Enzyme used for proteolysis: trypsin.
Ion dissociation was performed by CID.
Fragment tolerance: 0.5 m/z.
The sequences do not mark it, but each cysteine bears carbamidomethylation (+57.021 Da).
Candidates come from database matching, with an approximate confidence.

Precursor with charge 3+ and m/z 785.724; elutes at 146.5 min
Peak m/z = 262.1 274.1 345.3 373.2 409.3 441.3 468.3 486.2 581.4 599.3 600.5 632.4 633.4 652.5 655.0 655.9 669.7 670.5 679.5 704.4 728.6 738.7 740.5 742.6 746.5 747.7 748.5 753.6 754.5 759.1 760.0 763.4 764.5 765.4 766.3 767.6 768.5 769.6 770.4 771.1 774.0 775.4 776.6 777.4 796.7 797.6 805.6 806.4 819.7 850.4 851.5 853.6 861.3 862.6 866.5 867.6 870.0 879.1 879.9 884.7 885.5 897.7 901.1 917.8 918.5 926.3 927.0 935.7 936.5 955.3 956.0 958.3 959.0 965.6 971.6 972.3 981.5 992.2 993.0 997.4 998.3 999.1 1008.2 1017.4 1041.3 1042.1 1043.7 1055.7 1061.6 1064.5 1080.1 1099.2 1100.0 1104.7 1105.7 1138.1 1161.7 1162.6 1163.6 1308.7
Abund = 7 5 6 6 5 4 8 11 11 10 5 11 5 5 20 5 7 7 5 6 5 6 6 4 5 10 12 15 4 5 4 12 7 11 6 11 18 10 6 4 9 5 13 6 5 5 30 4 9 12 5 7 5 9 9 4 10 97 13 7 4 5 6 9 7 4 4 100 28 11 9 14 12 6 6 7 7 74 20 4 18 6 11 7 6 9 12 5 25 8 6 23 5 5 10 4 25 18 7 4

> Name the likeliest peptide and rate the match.
SADVLIFDRPDEFSMADVLSK
P(correct): 0.99

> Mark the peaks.
274.1,b3
373.2,b4
468.3,b5-H2O
486.2,b5
581.4,b6-H2O
599.3,b6
600.5,b6 13C
632.4,y6
633.4,y6 13C
746.5,b7
753.6,b13++
763.4,y7
764.5,y7 13C
805.6,y14++
850.4,y8
851.5,y8 13C
861.3,b8
862.6,b15++
870.0,y15-H2O++
879.1,y15++
935.7,y16++
955.3,b17++
992.2,y17++
997.4,y9
1017.4,b9
1061.6,b19++
1099.2,y19++

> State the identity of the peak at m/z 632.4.
m/z 632.4 is assigned as y6, that is, the last 6 residues (ADVLSK), charge 1+.

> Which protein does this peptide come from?
Uncharacterized protein (A0A8W8IVL7), residues 254 to 274; it is shared, with other genes numbering 2.

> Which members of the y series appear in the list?
y6, y7, y8, y9, y14, y15, y16, y17 and y19.

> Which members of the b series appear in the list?
b3, b4, b5, b6, b7, b8, b9, b13, b15, b17 and b19.